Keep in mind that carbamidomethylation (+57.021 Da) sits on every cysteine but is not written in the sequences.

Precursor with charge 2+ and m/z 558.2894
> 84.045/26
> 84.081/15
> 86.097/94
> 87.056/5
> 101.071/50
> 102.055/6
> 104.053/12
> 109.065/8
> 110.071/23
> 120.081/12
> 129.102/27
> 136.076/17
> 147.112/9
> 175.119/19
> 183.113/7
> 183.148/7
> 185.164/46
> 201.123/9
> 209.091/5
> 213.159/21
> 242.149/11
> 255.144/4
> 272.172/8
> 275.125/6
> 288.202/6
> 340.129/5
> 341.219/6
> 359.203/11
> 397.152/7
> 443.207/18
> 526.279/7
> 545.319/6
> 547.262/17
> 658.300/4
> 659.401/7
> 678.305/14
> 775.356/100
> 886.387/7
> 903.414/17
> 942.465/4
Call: VIQPMGMSPR (confidence 99%)
Intensity explained: 70%
Bond coverage: 7 of 9
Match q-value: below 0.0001
Source protein: Chaperone Ric-8A (Ric8a, Q3TIR3)
Protein's organism: Mus musculus
Ion assignments: 84.045 imm(Q-NH3), 86.097 imm(L/I), 101.071 imm(Q), 104.053 imm(M), 175.119 y1, 185.164 a2, 213.159 b2, 242.149 int IQ, 255.144 y2-NH3, 272.172 y2, 341.219 b3, 359.203 y3, 443.207 y8-H2O^2+, 547.262 y5, 678.305 y6, 775.356 y7, 886.387 y8-NH3, 903.414 y8

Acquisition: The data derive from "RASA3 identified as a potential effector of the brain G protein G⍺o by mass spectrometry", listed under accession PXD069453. The sample comes from Mus musculus. Sample conditions: material: whole brain lysate immunoprecipitate; treatment: anti-Gαo IP, GDP; dose: 100 µM nucleotide; extract: gel plug in-gel tryptic digest. Proteins were cut into peptides with trypsin. Measurements were performed with Q Exactive Plus as the instrument.